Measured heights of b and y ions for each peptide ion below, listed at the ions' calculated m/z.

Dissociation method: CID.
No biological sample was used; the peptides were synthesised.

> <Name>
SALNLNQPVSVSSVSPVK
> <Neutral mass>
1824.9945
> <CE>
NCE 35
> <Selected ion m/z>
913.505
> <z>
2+
mass/charge	height	Annotation
343.234	7	y3
386.203	2	b4
430.266	9	y4
445.253	1	y9^2+
499.287	5	b5
529.334	3	y5
613.330	3	b6
616.366	7	y6
664.364	1	y13^2+
703.398	25	y7
720.906	3	y14^2+
741.389	24	b7
777.928	9	y15^2+
802.467	6	y8
834.470	8	y16^2+
838.442	3	b8
869.989	11	y17^2+
889.499	29	y9
937.510	7	b9
988.567	3	y10
1024.542	2	b10
1085.620	100	y11
1123.611	8	b11
1210.643	3	b12
1213.679	17	y12
1327.722	28	y13
1396.743	7	b14
1440.806	6	y14
1483.775	10	b15
1679.896	1	b17

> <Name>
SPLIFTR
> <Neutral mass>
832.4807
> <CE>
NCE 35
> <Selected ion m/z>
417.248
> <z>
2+
mass/charge	height	Annotation
175.119	27	y1
185.092	20	b2
268.663	1	y4^2+
276.167	11	y2
298.176	53	b3
325.205	17	y5^2+
373.732	59	y6^2+
411.260	19	b4
423.235	100	y3
536.319	76	y4
558.329	5	b5
649.403	53	y5
659.376	3	b6
746.456	1	y6

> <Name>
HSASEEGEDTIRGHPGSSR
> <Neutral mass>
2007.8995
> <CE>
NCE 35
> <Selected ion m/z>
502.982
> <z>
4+
mass/charge	height	Annotation
175.119	4	y1
225.098	4	b2
233.117	1	y7^3+
252.132	5	y5^2+
285.151	2	y8^3+
296.135	2	b3
321.130	7	b6^2+
322.846	4	y9^3+
349.183	7	y3
356.528	14	y10^3+
383.167	4	b4
394.871	18	y11^3+
406.204	7	y4
414.162	11	b8^2+
427.223	70	y8^2+
437.885	8	y12^3+
457.204	28	b13^3+
471.675	12	b9^2+
483.765	86	y9^2+
503.257	3	y5
512.210	20	b5
522.199	22	b10^2+
534.289	54	y10^2+
535.241	8	b15^3+
542.920	3	y15^3+
554.249	1	b16^3+
571.931	8	y16^3+
578.741	7	b11^2+
583.259	26	b17^3+
591.802	100	y11^2+
612.270	7	b18^3+
624.621	17	y18^3+
640.316	2	y6
641.253	41	b6
656.324	16	y12^2+
684.834	38	y13^2+
697.338	7	y7
698.274	20	b7
749.356	6	y14^2+
753.832	7	b14^2+
802.358	1	b15^2+
813.877	1	y15^2+
827.317	10	b8
942.344	5	b9
1043.391	6	b10

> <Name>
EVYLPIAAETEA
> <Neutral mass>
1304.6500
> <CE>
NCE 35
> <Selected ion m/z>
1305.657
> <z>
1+
mass/charge	height	Annotation
505.266	3	b4
591.262	3	y6
602.318	4	b5
715.403	9	b6
786.440	16	b7
801.399	57	y8
857.477	24	b8
914.483	21	y9
986.519	47	b9
1077.546	10	y10
1087.567	48	b10
1216.610	100	b11

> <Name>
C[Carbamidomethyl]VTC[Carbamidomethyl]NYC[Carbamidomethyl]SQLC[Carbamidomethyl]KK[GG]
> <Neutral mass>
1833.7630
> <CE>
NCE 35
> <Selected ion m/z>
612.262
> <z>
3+
mass/charge	height	Annotation
260.106	6	b2
261.156	1	y1
275.144	1	y3^2+
331.686	4	y4^2+
361.154	2	b3
389.251	3	y2
439.232	3	y6^2+
519.247	7	y7^2+
521.185	1	b4
549.281	15	y3
600.779	18	y8^2+
635.228	6	b5
657.800	5	y9^2+
662.365	11	y4
737.815	8	y10^2+
788.339	100	y11^2+
790.424	2	y5
798.291	5	b6
837.873	1	y12^2+
877.456	9	y6
958.322	2	b7
1037.487	3	y7
1173.412	1	b9